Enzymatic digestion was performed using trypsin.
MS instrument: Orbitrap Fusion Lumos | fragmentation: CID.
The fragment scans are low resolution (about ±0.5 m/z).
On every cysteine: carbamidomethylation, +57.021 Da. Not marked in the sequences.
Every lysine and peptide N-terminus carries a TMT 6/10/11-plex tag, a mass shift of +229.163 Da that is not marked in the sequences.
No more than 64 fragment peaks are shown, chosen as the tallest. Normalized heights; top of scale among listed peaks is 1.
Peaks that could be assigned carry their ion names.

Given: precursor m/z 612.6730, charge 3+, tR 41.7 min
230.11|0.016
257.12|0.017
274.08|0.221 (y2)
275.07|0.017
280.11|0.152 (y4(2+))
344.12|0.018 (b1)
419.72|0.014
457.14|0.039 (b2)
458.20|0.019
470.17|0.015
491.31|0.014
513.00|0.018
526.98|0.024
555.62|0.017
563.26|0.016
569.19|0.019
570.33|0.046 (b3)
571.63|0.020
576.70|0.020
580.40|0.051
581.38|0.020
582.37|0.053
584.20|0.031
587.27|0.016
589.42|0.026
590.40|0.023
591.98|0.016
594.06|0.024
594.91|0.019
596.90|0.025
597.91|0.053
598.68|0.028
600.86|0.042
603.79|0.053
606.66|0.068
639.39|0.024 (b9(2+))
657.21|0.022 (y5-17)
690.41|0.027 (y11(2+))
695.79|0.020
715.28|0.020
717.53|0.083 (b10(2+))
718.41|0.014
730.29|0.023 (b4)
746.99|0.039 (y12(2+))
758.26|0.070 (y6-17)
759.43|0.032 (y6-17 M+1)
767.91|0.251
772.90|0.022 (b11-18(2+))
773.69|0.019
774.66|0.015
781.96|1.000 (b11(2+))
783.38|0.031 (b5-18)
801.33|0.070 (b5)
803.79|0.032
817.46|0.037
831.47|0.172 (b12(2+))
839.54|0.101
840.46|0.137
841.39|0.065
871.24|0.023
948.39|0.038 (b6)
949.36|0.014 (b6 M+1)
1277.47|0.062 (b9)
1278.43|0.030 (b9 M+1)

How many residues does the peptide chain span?
It has 13 residues.

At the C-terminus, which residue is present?
R, arginine.

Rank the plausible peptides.
NLICAFLTDREVR
Match confidence: confident

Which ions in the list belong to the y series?
y2, y4, y11 and y12.

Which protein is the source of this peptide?
Rho-associated protein kinase 1 (ROCK1, Q13464), residues 311 to 323 (other genes whose proteins hold it: 1).

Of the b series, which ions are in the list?
b1, b2, b3, b4, b5, b6, b9, b10, b11 and b12.

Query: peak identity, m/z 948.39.
m/z 948.39 = b6; the first 6 residues (NLICAF), charge 1+.